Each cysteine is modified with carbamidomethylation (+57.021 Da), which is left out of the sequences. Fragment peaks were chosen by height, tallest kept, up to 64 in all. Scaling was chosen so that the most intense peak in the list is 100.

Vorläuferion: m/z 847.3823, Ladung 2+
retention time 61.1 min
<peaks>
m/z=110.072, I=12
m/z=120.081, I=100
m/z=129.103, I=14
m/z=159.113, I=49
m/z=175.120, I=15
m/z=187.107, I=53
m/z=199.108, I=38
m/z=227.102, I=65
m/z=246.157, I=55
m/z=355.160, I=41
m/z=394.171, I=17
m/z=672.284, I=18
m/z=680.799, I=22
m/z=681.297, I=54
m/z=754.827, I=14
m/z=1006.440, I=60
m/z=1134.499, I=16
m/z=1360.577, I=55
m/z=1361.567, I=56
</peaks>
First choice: SVFPEQANNNEW[+31.9898]AR
Reliability: unlikely
Precursor neutral mass: 1692.750 Da
Assigned peaks: 175.120 is y_1, 246.157 is y_2, 1006.440 is y_8, 1134.499 is y_9, 1360.577 is y_11, 680.799 is y_11++, 187.107 is b_2, 672.284 is y_11-NH3++, 159.113 is a_2, 199.108 is internal PE-CO, 227.102 is internal PE, 355.160 is internal PEQ, 120.081 is immonium F

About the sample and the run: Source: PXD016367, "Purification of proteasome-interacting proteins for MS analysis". Species: Homo sapiens. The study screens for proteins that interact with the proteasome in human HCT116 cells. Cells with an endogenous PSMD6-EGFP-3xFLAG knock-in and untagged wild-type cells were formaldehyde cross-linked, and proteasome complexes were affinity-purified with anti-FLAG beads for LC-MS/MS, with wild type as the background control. Recorded for this sample: strain: HCT116; material: cells; genotype: PSMD6-EGFP-3xFLAG knock-in (homozygous); treatment: formaldehyde cross-linking 0.2%; extract: anti-FLAG pull-down, FLAG peptide elution. Digestion: trypsin. Note that the data were acquired on Q Exactive with HCD fragmentation.